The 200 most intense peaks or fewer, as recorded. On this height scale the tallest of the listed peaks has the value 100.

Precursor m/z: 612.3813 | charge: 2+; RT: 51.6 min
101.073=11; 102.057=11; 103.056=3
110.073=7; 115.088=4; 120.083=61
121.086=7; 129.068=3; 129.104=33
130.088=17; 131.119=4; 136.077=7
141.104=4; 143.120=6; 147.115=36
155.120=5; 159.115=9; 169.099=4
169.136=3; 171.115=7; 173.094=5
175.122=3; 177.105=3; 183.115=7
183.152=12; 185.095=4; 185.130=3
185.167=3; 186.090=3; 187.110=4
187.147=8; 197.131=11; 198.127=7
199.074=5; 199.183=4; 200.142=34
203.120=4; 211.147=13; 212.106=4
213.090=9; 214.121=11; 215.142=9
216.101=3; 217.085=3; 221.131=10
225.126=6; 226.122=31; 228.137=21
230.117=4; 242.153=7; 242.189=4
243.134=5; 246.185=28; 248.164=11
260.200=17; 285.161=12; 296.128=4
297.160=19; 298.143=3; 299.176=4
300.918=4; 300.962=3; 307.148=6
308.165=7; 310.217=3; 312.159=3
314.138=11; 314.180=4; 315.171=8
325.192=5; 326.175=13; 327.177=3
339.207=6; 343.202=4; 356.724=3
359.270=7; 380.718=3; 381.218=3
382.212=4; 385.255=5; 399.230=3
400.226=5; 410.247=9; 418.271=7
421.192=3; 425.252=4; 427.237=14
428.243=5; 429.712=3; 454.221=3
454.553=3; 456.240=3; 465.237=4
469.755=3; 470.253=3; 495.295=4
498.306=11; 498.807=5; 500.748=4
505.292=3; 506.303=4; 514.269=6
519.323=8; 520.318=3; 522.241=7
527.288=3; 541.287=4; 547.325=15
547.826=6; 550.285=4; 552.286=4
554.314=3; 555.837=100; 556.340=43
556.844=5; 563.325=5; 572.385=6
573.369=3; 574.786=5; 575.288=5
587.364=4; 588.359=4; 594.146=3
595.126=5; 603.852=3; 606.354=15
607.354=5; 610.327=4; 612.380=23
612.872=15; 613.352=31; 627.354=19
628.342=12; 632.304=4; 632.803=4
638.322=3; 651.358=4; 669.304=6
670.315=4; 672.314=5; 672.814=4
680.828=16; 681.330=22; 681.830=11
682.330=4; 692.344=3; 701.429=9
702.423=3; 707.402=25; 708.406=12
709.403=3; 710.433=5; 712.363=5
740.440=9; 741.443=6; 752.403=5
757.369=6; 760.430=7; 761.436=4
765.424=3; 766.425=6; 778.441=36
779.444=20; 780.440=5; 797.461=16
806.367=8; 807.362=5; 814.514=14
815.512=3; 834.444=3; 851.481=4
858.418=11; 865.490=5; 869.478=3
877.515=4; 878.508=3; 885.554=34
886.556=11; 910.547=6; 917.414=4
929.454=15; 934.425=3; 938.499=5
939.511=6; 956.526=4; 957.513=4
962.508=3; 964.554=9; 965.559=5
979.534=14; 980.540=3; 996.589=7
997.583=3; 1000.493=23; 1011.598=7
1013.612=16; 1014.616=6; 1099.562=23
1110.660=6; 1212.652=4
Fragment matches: [(147.115, "y1 +K"), (260.200, "y2 +L"), (359.270, "y3 +V"), (572.385, "y5 +NV"), (701.429, "y6 +E"), (814.514, "y7 +L"), (885.554, "y8 +A"), (1013.612, "y9 +Q"), (1110.660, "y10 +P"), (555.837, "y10(2+)"), (211.147, "b2 +IP"), (339.207, "b3 +Q"), (410.247, "b4 +A"), (766.425, "b7 +LEN"), (865.490, "b8 +V"), (964.554, "b9 +V"), (129.104, "y1-H2O"), (130.088, "y1-NH3"), (242.189, "y2-H2O"), (996.589, "y9-NH3"), (498.306, "y9-H2O(2+)"), (547.325, "y10-NH3(2+)"), (506.303, "b5-NH3"), (183.152, "a2"), (612.380, "precursor(2+)"), (297.160, "PQA internal"), (101.073, "imm(Q)"), (102.057, "imm(E)"), (498.807, "y9-H2O(2+) iso1"), (547.826, "y10-NH3(2+) iso1"), (556.340, "y10(2+) iso1"), (556.844, "y10(2+) iso2"), (815.512, "y7 iso1"), (886.556, "y8 iso1"), (965.559, "b9 iso1"), (1014.616, "y9 iso1")]
Match: IPQALENVVLK (almost certain)
Modified residues: none; Calculated monoisotopic mass: 1222.7285 Da; Precursor mass error: +15.9 ppm; Share of listed intensity explained: 31%; Cleavages seen: 10 of 10; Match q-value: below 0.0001; Precursor neutral mass: 1222.748 Da
Probably co-isolated: ANKAELIESVATSTGLTK, 3+, precursor 611.68. Ions: b2 186.090, y2 248.164, y4 418.271, b5 514.269, y5 519.323, y6 606.354, b6 627.354, y7 707.402, b7 740.440, y8 778.441, y9 877.515

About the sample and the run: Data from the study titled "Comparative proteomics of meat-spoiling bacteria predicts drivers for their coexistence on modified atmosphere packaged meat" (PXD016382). Proteolysis: trypsin. Fragmentation: HCD; instrument: Q Exactive HF-X.